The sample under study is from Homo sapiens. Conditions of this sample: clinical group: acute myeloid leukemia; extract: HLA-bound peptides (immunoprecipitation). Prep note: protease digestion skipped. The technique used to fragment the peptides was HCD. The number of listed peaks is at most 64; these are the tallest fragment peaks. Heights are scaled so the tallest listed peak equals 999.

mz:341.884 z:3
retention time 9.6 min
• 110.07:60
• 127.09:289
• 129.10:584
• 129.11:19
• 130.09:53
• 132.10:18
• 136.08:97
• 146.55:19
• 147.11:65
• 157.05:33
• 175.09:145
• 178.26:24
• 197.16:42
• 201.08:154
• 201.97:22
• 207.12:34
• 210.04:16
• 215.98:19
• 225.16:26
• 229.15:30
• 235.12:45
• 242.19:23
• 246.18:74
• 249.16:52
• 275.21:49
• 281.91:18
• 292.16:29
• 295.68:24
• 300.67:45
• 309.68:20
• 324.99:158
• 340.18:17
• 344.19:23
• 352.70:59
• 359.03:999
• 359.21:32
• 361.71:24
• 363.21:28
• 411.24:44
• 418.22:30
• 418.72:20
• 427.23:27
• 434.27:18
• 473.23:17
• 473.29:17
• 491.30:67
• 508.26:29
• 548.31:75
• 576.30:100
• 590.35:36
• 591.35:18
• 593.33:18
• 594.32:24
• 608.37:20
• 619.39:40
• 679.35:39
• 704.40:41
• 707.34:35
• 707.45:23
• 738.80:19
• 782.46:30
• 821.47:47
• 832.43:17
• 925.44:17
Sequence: KLYKCIKK
Estimated confidence: strong, 90%
Other candidates: none close
Chemical formula: C48H86N12O10S; Bond coverage: 5 of 7; Precursor neutral mass: 1022.630 Da; Order not shown by the fragments: K1-L2, C5-I6
Peak assignments:
  129.10 y(1)-H2O
  130.09 y(1)-NH3
  136.08 Y immonium
  147.11 y(1)
  225.16 b(2)-NH3
  242.19 b(2)
  275.21 y(2)
  309.68 b(5)-H2O 2+
  473.29 y(4)-H2O
  491.30 y(4)
  619.39 y(5)
  782.46 y(6)